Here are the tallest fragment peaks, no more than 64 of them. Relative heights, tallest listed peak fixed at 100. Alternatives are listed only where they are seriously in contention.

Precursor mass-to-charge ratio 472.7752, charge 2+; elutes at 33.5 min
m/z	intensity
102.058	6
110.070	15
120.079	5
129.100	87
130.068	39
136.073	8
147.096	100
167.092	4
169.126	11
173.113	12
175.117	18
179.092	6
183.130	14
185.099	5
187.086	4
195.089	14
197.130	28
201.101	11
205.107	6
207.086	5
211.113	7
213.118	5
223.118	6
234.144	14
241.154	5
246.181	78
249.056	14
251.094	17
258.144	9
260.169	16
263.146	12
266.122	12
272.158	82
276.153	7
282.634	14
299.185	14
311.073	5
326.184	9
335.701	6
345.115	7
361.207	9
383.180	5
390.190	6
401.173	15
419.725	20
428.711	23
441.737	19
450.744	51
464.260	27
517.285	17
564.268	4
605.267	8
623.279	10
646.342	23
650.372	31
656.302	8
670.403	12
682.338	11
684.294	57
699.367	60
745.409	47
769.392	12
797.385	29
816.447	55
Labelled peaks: 246.181 y2+, 361.207 y3+, 464.260 precursor-NH3++, 646.342 y6+, 682.338 b7-NH3+, 699.367 b7+, 745.409 y7+, 816.447 y8+
Best match: KAVEGVDVK [0.99]
PTMs: none | Chemical formula: C41H73N11O14 | Error: +2.1 ppm | Backbone bonds with an ion: 5 of 8 | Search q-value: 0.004 | Stretches of unproven order: E4-V6, V8-K9

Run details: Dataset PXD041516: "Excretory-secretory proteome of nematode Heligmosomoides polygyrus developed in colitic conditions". Organism(s): Heligmosomoides polygyrus bakeri. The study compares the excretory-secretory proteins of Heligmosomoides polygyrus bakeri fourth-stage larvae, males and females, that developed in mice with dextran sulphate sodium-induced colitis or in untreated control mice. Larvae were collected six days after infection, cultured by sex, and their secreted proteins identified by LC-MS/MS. The sample: material: excretory-secretory products; time: L4 stage (6 days post infection). The enzyme used for digestion was trypsin. For these measurements the instrument was LTQ Orbitrap Elite.